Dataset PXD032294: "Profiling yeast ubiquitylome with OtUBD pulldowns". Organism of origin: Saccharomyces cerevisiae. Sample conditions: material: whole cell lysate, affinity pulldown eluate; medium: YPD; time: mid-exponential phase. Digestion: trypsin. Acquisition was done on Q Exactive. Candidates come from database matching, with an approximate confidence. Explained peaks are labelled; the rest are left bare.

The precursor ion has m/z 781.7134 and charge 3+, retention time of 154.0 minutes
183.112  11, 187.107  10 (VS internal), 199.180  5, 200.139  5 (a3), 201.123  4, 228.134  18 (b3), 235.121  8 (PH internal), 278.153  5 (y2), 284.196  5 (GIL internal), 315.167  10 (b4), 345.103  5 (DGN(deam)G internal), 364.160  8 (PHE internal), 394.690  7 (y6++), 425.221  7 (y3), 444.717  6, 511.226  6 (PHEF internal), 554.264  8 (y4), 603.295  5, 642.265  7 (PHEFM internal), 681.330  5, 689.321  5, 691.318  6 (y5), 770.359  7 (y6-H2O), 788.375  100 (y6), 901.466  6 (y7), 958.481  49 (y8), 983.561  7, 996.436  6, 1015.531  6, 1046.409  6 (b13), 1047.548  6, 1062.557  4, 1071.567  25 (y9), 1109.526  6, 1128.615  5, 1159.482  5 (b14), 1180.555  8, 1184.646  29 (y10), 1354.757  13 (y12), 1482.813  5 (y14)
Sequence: GAVSSDGN(deam)GDGAGILLGIPHEFMK
Confidence: 90%
Runners-up: n/a
Formula: C101H159N27O35S
Bonds covered: 14 of 23
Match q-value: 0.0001
From protein: Glutamate synthase [NADH] (GLT1, Q12680)
Protein positions: 85-108
Protein's organism: Saccharomyces cerevisiae
Neutral mass: 2342.118 Da
Residues whose order the peaks leave open: G1-V3, S5-D10, G11-A12, M23-K24